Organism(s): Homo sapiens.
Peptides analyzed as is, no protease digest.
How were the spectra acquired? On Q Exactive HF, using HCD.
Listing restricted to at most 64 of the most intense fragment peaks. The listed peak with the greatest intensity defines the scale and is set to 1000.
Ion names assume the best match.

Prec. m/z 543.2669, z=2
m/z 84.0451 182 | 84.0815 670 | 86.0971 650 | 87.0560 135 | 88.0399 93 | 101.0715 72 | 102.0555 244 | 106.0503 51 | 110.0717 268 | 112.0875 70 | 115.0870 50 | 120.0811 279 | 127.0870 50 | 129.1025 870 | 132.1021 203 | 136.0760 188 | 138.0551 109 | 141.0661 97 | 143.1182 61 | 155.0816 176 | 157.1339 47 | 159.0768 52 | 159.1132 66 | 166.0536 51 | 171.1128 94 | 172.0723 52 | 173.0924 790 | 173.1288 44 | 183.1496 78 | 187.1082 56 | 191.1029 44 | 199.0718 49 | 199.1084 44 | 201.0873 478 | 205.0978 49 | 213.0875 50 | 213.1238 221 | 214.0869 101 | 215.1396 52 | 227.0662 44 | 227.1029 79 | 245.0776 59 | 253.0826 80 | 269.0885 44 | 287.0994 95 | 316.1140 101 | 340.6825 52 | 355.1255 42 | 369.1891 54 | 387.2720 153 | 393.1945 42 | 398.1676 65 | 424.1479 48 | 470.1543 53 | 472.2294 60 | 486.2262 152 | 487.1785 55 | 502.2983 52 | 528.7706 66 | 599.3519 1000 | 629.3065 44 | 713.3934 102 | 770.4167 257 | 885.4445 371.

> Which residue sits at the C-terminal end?
Leucine or isoleucine, i.e. L/I.

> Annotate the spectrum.
y1 +L (132.1021) | y3 +RV (387.2720) | y4 +D (502.2983) | y5 +P (599.3519) | y6 +N (713.3934) | y7 +G (770.4167) | y8 +D (885.4445) | b2 +AE (201.0873) | b3 +D (316.1140) | b5 +GN (487.1785) | b4-H2O (355.1255) | b5-NH3 (470.1543) | a2 (173.0924) | internal-GN (172.0723) | internal-PD (213.0875) | internal-ED-H2O (227.0662) | internal-ED (245.0776) | internal-DGN (287.0994) | internal-PDR (369.1891) | immonium E-H2O (84.0451) | immonium L/I (86.0971) | immonium N (87.0560) | immonium D (88.0399) | immonium E (102.0555) | immonium R-NH3 (112.0875)

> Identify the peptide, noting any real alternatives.
AEDGNPDRVL
Certainty: 0.99

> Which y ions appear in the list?
y1, y3, y4, y5, y6, y7 and y8.

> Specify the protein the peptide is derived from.
Tetratricopeptide repeat protein 38 (TTC38, Q5R3I4), residues 386 to 395.

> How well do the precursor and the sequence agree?
The computed m/z is 543.2647; the error is therefore +4.0 ppm.

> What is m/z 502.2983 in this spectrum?
The annotation at m/z 502.2983 is y4, which stands for the last 4 residues (DRVL), charge 1+.